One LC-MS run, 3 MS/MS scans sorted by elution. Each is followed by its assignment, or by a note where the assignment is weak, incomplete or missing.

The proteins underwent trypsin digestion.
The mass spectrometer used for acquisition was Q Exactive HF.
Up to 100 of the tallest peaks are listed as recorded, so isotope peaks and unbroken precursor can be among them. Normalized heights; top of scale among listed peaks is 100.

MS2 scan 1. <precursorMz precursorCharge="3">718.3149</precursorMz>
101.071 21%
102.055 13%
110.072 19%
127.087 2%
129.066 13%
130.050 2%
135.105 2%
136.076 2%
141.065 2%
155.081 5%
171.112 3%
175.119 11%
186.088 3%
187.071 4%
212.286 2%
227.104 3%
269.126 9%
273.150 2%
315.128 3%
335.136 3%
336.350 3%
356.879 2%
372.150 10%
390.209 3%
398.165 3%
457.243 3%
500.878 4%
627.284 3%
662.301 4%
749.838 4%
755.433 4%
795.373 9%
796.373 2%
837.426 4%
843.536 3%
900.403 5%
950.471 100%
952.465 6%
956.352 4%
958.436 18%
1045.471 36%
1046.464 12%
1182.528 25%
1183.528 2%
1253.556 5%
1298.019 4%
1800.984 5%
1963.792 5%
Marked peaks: a2+ = 101.071, E immonium = 102.055, H immonium = 110.072, internal PG-CO = 127.087, b2+ = 129.066, Y immonium = 136.076, internal PG = 155.081, y1+ = 175.119, internal EG = 187.071, internal EP = 227.104, internal PGN = 269.126, y3+ = 390.209, internal EPGN = 398.165, y10++ = 627.284, y13++ = 749.838, y6+ = 795.373, y6+ iso1 = 796.373, y7+ = 958.436, y8+ = 1045.471, y9+ = 1182.528, y9+ iso1 = 1183.528, y10+ = 1253.556
Likeliest peptide: GAEPGNEGSTAHSYNQYSQR (highly likely)

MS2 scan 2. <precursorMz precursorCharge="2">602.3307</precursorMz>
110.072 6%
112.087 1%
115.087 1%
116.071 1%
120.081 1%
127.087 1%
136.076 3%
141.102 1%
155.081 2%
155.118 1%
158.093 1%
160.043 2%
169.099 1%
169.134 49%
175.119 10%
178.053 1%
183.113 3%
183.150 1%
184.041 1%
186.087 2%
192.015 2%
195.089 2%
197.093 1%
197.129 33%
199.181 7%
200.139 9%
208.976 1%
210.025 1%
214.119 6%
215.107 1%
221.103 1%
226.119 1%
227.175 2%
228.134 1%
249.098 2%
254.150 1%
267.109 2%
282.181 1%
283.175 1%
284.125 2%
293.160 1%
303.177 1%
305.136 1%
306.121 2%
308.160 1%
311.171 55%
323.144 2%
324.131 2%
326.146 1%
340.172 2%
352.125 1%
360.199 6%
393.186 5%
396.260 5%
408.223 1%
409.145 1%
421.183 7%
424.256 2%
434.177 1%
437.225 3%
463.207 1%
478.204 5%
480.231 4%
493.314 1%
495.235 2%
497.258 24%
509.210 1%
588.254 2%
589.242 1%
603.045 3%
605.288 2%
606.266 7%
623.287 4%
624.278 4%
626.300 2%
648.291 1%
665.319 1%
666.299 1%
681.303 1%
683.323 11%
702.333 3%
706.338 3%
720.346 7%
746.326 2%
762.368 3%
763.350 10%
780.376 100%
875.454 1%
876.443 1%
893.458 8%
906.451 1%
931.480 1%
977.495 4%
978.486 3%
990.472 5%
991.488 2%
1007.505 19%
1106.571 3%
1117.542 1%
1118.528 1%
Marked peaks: no assignments
Likeliest peptide: not identified

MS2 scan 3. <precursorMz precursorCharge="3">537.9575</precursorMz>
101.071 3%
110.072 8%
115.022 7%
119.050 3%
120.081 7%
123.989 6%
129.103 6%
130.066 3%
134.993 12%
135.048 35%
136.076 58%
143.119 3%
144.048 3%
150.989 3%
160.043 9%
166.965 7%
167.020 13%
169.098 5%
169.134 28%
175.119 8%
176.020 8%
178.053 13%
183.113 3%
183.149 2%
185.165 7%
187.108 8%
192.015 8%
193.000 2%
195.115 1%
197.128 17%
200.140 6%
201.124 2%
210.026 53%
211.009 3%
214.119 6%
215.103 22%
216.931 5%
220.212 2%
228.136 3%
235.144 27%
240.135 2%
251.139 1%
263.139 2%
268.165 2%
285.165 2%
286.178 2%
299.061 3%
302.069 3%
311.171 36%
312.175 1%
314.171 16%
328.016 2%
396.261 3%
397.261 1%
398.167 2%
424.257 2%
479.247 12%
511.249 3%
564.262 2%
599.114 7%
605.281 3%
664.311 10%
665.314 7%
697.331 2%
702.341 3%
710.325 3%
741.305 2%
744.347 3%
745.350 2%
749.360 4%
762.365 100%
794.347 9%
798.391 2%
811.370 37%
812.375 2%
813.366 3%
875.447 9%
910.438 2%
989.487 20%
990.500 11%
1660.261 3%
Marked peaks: no assignments
Likeliest peptide: not identified